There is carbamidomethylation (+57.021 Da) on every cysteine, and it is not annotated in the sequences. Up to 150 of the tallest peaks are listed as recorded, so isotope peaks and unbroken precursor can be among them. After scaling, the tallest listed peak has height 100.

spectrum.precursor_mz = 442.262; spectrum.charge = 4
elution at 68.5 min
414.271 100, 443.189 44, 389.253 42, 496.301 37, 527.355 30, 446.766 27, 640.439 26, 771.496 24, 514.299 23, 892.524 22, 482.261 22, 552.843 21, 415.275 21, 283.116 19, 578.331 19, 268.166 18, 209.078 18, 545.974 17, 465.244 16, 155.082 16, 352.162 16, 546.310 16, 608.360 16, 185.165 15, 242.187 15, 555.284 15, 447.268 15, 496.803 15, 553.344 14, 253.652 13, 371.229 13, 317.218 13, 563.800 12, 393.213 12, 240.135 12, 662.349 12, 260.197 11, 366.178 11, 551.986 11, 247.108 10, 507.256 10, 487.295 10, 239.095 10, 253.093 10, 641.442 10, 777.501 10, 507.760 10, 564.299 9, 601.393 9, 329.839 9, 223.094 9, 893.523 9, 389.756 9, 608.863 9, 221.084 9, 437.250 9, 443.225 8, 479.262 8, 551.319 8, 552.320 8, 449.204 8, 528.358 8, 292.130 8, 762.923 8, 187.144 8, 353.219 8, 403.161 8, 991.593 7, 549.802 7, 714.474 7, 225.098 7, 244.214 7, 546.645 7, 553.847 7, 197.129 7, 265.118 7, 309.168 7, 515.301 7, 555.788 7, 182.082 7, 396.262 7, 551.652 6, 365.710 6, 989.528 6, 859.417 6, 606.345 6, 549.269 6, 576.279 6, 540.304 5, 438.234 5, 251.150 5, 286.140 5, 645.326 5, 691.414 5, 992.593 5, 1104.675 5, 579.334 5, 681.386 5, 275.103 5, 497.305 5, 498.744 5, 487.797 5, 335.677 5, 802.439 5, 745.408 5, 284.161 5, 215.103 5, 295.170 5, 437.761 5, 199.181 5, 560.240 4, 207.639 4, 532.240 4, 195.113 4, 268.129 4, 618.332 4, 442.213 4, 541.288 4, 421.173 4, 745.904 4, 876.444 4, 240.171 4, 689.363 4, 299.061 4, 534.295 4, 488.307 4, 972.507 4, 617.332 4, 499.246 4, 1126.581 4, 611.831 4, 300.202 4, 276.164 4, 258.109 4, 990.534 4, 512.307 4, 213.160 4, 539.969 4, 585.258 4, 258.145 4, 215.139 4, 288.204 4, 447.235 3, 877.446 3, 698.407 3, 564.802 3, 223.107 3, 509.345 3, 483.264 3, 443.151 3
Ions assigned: 414.271 -> y4 | 389.253 -> y7^2 | 496.301 -> y9^2 | 527.355 -> y5 | 446.766 -> y8^2 | 640.439 -> y6 | 892.524 -> y8 | 552.843 -> y10^2 | 415.275 -> y4+i | 268.166 -> int. LPG | 465.244 -> int. IVDH | 155.082 -> int. PG | 352.162 -> int. VDH | 608.360 -> y11-NH3^2 | 185.165 -> int. IV-CO | 242.187 -> b2 | 555.284 -> b9-NH3^2 | 447.268 -> y8^2+i | 496.803 -> y9^2+i | 553.344 -> y10^2+i | 371.229 -> b3 | 317.218 -> y3 | 563.800 -> b9^2 | 240.135 -> int. KE-H2O | 662.349 -> b5 | 260.197 -> y2 | 366.178 -> int. DHL | 487.295 -> y9-H2O^2 | 253.093 -> int. DH | 641.442 -> y6+i | 777.501 -> y7 | 564.299 -> b9^2+i | 893.523 -> y8+i | 389.756 -> y7^2+i | 608.863 -> y11-NH3^2+i | 479.262 -> int. DHLL | 528.358 -> y5+i | 292.130 -> int. YQ | 762.923 -> y13^2 | 353.219 -> b3-H2O | 403.161 -> int. EYQ-H2O | 991.593 -> y9 | 225.098 -> int. DH-CO | 553.847 -> y10^2+2i | 555.788 -> b9-NH3^2+i | 396.262 -> y4-H2O | 989.528 -> b8 | 549.269 -> int. KEYQ | 251.150 -> int. HL | 645.326 -> b5-NH3 | 992.593 -> y9+i | 1104.675 -> y10 | 497.305 -> y9^2+2i | 487.797 -> y9-H2O^2+i | 745.408 -> b13-NH3^2 | 215.103 -> int. VD | 207.639 -> y4^2 | 421.173 -> int. EYQ | 745.904 -> b13-NH3^2+i | 534.295 -> b4 | 972.507 -> b8-NH3 | 1126.581 -> b9 | 611.831 -> b10-NH3^2 | 990.534 -> b8+i | 213.160 -> int. IV | 258.145 -> int. KE | 698.407 -> y12^2 | 564.802 -> b9^2+2i
Top candidate: IKEYQIVDHLLPGLK - 99%
Mods: none
Formula: C83H136N20O22
Bond coverage: 12 of 14
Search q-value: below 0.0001
Organism: Entamoeba histolytica
Neutral mass: 1765.019 Da
Residues whose order the peaks leave open: I1-K2, L14-K15

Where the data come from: The sample analysed here came from Entamoeba histolytica HM-1:IMSS. DSP crosslinking, anti-HA agarose immunoprecipitation, HA-peptide elution; SP3 cleanup, reduction/alkylation, on-bead trypsin digestion; nanoLC C18 reverse-phase, Orbitrap Fusion Lumos DDA with HCD; Mascot/Scaffold search. Conditions of this sample: strain: HM-1:IMSS; material: trophozoites; genotype: HA-EhRacM overexpression; treatment: DSP crosslinking; medium: BIS medium; extract: anti-HA co-immunoprecipitation eluate. The sample was digested using trypsin. Spectra were acquired on Orbitrap Fusion Lumos.